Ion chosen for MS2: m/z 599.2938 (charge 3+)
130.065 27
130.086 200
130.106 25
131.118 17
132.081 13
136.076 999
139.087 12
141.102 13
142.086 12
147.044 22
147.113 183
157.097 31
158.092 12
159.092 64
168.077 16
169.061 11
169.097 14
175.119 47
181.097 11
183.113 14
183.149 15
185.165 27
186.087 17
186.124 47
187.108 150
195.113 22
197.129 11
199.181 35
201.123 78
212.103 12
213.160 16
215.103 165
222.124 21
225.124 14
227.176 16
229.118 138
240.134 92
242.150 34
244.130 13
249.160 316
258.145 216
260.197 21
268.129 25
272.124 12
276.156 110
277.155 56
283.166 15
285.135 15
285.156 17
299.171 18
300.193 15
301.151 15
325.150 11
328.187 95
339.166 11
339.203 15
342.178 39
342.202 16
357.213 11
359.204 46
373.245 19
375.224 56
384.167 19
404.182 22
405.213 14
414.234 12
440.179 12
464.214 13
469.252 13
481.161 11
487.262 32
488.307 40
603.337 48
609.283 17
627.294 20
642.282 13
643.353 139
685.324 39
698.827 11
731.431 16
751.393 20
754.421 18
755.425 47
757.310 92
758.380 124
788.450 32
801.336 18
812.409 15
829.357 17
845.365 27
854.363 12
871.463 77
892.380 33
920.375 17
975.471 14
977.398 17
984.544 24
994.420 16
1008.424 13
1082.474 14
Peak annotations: y1 = 147.11; y2 = 276.16; y3 = 375.22; y4 = 488.31; y5 = 603.34; y6 = 731.43; y7 = 788.45; b2 = 277.16; b3 = 405.21; b7 = 845.37; b8 = 1008.42; y1-NH3 = 130.09; y2-H2O = 258.15; y3-H2O = 357.21; a2 = 249.16; int TV-H2O = 183.11; int LV-CO = 185.17; int GK = 186.12; int TV = 201.12; int LV = 213.16; int DL = 229.12; int LQ = 242.15; int KD = 244.13; int GKD = 301.15; int DLV = 328.19; int LVE = 342.20; int GKDL = 414.23; int YGKD = 464.21; Imm-Y = 136.08
Rank 1: YLQTVTDYGKDLVEK + an aluminium ion in place of three protons (+23.958 Da) (site open) [90%]
Organism: Equus caballus

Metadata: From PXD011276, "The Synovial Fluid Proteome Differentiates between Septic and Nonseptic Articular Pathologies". Derived from Equus caballus. Sample details: material: synovial fluid; health: osteoarthritis; extract: ProteoMiner low-abundance protein enrichment, on-bead tryptic digest. Digested with trypsin. Instrument for these spectra: Q Exactive.